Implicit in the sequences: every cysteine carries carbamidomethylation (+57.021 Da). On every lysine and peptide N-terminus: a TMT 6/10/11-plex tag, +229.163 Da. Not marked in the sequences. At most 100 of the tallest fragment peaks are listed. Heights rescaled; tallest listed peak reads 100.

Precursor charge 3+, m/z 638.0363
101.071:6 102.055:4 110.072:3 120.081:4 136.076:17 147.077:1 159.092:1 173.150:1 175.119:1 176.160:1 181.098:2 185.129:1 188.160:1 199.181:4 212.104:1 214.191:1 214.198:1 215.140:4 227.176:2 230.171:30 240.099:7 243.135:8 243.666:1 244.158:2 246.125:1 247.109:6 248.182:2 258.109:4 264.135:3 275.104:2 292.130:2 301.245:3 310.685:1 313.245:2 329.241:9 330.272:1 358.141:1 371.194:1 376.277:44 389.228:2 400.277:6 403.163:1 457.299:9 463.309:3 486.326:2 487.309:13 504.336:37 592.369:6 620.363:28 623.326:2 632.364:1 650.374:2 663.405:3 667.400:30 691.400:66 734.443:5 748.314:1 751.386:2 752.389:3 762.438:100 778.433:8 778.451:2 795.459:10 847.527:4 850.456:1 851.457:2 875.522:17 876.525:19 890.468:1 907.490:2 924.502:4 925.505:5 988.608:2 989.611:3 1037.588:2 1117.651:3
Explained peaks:
762.44,b6
691.40,b5
376.28,y1
504.34,y2
230.17,intact tag
667.40,y3
620.36,b4
136.08,imm Y
875.52,b7
487.31,y2-NH3
795.46,y4
457.30,b3
329.24,b1
778.43,y4-NH3
243.14,LE internal
240.10,EQ-H2O internal
592.37,a4
400.28,b2
101.07,imm Q
734.44,a6
215.14,LE-CO internal
924.50,y5
847.53,a7
102.06,imm E
199.18,LL-CO internal
258.11,EQ internal
301.25,a1
663.41,a5
1117.65,b9
264.14,QY-CO internal
292.13,QY internal
486.33,y2-H2O
1037.59,y6
227.18,LL internal
244.16,y2-NH3^2
650.37,y3-NH3
988.61,b8
371.19,LEQ internal
632.36,prec-NH3^3
185.13,AL internal
First choice: VAGYAALLEQYQK [0.99]
Modified residues: only the fixed ones | Theoretical neutral mass: 1911.0871 Da | Mass error: -0.0 ppm | Protein's organism: Homo sapiens | Observed mass: 1911.087 Da | Order taken from the database: none

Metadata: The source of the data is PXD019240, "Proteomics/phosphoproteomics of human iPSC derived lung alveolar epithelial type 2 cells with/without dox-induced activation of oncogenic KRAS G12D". The biological source of the sample is Homo sapiens. Sample conditions: strain: iPSC line with NKX2-1 GFP and SFTPC tdTomato reporters; material: iPSC-derived alveolar epithelial type 2 cells; genotype: doxycycline-inducible KRAS G12D in AAVS1; extract: whole proteome; tmt mix: doxycycline vs vehicle. Protein digestion was performed with trypsin. Instrument for these spectra: Q Exactive HF-X. Peaks come from MaxQuant's processed lists, in which most multiply charged fragments are given as 1+.